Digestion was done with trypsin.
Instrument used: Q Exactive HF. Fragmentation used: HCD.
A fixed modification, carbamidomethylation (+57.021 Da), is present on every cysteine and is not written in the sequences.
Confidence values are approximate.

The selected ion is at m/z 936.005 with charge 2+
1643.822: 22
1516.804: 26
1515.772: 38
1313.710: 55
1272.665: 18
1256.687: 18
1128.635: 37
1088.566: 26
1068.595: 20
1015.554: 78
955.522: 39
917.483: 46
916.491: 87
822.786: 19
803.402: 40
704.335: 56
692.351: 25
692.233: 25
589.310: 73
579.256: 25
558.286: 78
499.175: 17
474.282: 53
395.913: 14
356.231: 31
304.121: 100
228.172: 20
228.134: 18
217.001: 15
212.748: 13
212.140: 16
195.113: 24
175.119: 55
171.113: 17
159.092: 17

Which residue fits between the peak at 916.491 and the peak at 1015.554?
Difference 99.063, in line with valine (V) (residue mass 99.068).

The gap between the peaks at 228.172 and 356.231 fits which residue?
The peaks are 128.059 apart, matching glutamine (Q) with residue mass 128.059.

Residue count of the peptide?
16 residues in total.

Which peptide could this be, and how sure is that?
* KVQSDGQLVLVDDWIR: 0.99

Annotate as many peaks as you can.
y1 (175.12), y3 (474.28), y4 (589.31), y5 (704.34), y6 (803.40), y7 (916.49), y8 (1015.55), y9 (1128.64), y10 (1256.69), y11 (1313.71), y13 (1515.77), y14 (1643.82), b2 (228.17), b3 (356.23), b5 (558.29), b9 (955.52), b10 (1068.60), internal VQ (228.13), imm. W (159.09)

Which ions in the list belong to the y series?
y1, y3, y4, y5, y6, y7, y8, y9, y10, y11, y13 and y14.